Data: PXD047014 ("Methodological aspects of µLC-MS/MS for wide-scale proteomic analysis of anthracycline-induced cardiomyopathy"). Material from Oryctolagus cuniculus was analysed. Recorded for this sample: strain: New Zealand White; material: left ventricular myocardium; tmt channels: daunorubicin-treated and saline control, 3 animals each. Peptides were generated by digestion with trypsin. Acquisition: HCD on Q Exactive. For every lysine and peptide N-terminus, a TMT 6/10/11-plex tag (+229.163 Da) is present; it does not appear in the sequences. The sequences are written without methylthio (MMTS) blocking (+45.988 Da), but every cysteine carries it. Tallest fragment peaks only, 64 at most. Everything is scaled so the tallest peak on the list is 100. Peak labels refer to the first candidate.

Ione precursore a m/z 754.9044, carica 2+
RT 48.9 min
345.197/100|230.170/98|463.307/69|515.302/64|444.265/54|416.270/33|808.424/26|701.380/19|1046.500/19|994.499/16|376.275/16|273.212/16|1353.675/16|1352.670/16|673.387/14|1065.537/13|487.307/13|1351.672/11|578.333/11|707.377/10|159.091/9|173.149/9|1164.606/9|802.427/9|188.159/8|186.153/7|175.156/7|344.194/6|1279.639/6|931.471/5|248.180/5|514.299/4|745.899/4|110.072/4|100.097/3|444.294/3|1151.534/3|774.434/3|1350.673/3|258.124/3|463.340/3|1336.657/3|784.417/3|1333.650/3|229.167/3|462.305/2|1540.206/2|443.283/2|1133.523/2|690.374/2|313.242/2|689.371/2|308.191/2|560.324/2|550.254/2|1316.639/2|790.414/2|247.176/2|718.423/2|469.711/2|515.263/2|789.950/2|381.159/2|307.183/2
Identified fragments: 376.275 is y1+ +K, 463.307 is y2+ +S, 578.333 is y3+ +D, 707.377 is y4+ +E, 808.424 is y5+ +T, 994.499 is y6+ +W, 1065.537 is y7+ +A, 1164.606 is y8+ +V, 345.197 is b1+ +D, 444.265 is b2+ +V, 515.302 is b3+ +A, 701.380 is b4+ +W, 802.427 is b5+ +T, 931.471 is b6+ +E, 1046.500 is b7+ +D, 1133.523 is b8+ +S, 560.324 is y3-H2O+, 689.371 is y4-H2O+, 790.414 is y5-H2O+, 784.417 is b5-H2O+, 416.270 is a2+, 487.307 is a3+, 673.387 is a4+, 774.434 is a5+, 745.899 is precursor-H2O++, 258.124 is AW internal, 159.091 is imm(W), 230.170 is intact tag
Interpretation: DVAWTEDSK
Match confidence: very strong
Alternatives: -
Modifications: only the fixed ones | Molecular formula: C61[13C]8H107N13[15N]2O22 | Calculated monoisotopic mass: 1507.7924 Da | Explained intensity: 79% | Source protein: WD repeat-containing protein 1 (WDR1, G1SHS7) | Protein positions: 91-99 | Neutral mass: 1507.794 Da | Order taken from the database: none